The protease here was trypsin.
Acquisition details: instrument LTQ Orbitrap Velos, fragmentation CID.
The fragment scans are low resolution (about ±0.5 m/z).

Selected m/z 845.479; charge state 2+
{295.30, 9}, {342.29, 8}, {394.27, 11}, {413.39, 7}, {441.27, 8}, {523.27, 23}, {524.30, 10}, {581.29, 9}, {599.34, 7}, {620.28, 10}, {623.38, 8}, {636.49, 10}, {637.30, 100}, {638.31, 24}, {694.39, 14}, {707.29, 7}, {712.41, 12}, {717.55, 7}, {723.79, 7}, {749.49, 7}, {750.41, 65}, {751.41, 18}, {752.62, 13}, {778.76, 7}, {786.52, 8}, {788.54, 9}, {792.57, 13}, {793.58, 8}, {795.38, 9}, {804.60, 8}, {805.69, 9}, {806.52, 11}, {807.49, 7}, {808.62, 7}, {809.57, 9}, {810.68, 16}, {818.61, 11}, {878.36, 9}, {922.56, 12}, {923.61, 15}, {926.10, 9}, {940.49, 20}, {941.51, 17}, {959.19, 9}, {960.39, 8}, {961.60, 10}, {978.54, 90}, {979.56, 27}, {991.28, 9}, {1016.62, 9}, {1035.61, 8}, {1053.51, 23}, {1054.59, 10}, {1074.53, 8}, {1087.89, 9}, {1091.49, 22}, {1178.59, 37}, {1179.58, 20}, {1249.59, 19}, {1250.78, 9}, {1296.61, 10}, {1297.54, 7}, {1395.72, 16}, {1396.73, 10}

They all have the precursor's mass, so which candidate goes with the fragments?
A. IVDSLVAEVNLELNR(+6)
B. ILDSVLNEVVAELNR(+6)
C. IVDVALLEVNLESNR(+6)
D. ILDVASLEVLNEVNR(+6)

The answer is ILDVASLEVLNEVNR(+6), option D.

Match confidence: 0.99
Identified fragments:
* 637.30 = y5
* 978.54 = y8
* 750.41 = y6
* 1178.59 = y10
* 979.56 = y8 iso1
* 638.31 = y5 iso1
* 1053.51 = b10
* 523.27 = y4
* 1091.49 = y9
* 1179.58 = y10 iso1
* 940.49 = b9
* 1249.59 = y11
* 751.41 = y6 iso1
* 1395.72 = b13
* 694.39 = b7-H2O
* 922.56 = b9-H2O
* 712.41 = b7
* 394.27 = y3
* 1296.61 = b12
* 524.30 = y4 iso1
* 620.28 = y5-NH3
* 1396.73 = b13 iso1
* 1054.59 = b10 iso1
* 581.29 = b6-H2O
* 1250.78 = y11 iso1
* 1035.61 = b10-H2O
* 1074.53 = y9-NH3
* 342.29 = b3
* 441.27 = b4
* 599.34 = b6
* 1297.54 = b12 iso1